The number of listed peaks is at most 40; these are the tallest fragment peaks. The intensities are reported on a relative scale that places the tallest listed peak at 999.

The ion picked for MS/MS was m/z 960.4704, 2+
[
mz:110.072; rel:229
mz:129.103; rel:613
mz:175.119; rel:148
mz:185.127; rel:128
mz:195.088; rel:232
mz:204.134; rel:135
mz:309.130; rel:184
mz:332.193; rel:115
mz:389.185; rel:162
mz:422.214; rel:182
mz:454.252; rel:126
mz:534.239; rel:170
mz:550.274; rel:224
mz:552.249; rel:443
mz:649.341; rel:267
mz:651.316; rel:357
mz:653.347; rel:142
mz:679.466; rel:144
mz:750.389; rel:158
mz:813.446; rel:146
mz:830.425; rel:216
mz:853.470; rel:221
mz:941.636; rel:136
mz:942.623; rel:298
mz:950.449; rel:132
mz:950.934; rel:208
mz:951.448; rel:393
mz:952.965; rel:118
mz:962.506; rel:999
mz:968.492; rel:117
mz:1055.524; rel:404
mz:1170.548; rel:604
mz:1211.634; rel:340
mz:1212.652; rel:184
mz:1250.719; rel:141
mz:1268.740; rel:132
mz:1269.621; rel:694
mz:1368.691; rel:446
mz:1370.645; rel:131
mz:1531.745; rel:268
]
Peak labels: y1 +R = 175.12, y4 +HAA = 454.25, y6 +QA = 653.35, y8 +TV = 853.47, y9 +D = 968.49, y10 +S = 1055.52, y11 +D = 1170.55, y12 +V = 1269.62, y13 +V = 1368.69, y14 +Y = 1531.75, y15 2+ +K = 830.43, b3 +MEK = 389.19, b4 +Y = 552.25, b5 +V = 651.32, b6 +V = 750.39, b9 2+ +DSD = 534.24, immonium H = 110.07
Candidate peptides:
1. MEKYVVDSDTVQAHAAR | very strong, 99%
Modified residues: none; Calculated mass: 1918.9207 Da; Error: +2.9 ppm; Explained intensity: 47%; Protein match: Synaptopodin-2 (SYNPO2, Q9UMS6); Neutral mass: 1918.926 Da; Residues whose order the peaks leave open: M1-E2, T10-V11, Q12-A13, H14-A16

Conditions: Sample source (organism): Homo sapiens. Conditions of this sample: material: prostate tissue, FFPE radical prostatectomy; extract: whole cell protein extract, FASP digest; method: super-SILAC spike-in, SAX fractionation, Q Exactive. Proteolysis: trypsin. Fragmentation method: HCD.